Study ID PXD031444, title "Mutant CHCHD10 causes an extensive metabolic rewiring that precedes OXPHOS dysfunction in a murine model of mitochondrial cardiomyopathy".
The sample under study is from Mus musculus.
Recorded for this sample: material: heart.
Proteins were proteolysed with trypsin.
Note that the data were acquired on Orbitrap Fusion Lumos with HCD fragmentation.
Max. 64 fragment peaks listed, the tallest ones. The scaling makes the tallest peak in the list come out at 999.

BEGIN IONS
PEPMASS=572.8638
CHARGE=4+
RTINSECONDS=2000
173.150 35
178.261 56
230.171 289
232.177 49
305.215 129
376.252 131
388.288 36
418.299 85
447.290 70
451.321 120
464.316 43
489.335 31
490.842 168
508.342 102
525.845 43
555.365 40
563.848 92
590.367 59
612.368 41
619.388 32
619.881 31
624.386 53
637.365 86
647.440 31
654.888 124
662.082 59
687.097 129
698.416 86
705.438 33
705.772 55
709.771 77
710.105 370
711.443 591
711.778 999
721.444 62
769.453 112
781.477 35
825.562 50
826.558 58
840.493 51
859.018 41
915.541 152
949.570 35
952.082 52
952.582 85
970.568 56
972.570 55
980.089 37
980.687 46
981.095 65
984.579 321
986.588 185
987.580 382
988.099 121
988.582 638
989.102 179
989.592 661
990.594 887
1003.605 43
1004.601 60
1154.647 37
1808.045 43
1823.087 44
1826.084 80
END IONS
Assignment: (tmtpro)-LAK(tmtpro)EEEPK(tmtpro)K(tmtpro) 90%
Modifications: a TMTpro tag on the N-terminus, a TMTpro tag on K3, a TMTpro tag on K8 and a TMTpro tag on K9; Molecular formula: C79[13C]28H182N16[15N]8O28; Error: +0.1 ppm; Matched intensity: 10%; Precursor neutral mass: 2287.426 Da; Order not fixed by the main ion series: K3-E4, P7-K8
Fragment annotation: 305.22 intact tag, 418.30 b1, 451.32 y1, 489.34 b2, 490.84 y3^2, 525.85 b4^2, 555.37 y4^2, 590.37 b5^2, 619.88 y5^2, 624.39 y8^3, 654.89 b6^2